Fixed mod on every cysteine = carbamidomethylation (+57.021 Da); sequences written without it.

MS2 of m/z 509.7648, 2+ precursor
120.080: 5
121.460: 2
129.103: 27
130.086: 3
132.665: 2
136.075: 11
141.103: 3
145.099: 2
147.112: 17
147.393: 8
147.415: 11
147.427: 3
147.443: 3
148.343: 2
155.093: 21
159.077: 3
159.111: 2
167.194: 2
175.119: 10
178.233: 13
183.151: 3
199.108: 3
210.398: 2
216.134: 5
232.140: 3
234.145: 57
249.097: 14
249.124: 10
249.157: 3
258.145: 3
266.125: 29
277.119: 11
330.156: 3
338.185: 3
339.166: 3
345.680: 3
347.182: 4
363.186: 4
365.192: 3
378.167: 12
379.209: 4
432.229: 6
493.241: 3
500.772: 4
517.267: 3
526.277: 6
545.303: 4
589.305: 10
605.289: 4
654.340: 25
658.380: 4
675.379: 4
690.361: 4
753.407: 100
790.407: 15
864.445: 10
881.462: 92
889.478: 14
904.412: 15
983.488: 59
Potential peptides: {"HQVQFFGR": "near certain, 99%"}
Modifications: none | Formula: C47H67N15O11 | Monoisotopic mass: 1017.5144 Da | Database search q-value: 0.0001 | Observed mass: 1017.515 Da | Order taken from the database: none
Peak identities: 175.12 -> y1 | 232.14 -> y2 | 379.21 -> y3 | 526.28 -> y4 | 654.34 -> y5 | 753.41 -> y6 | 881.46 -> y7 | 266.13 -> b2 | 365.19 -> b3 | 249.10 -> b2-NH3 | 347.18 -> b3-H2O | 120.08 -> immonium F

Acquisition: The study's record names Spodoptera frugiperda and Trichoplusia ni. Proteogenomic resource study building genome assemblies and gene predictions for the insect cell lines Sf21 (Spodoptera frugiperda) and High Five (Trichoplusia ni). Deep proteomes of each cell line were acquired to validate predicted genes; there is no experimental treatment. The sample: strain: High Five; material: cells; extract: tryptic peptides, high pH reversed-phase prefractionated; method: MaxQuant Andromeda peak list, HCD FTMS. The digesting enzyme was trypsin. These are deconvoluted peaks, so an ion of higher charge, the precursor included, can appear at its 1+ m/z.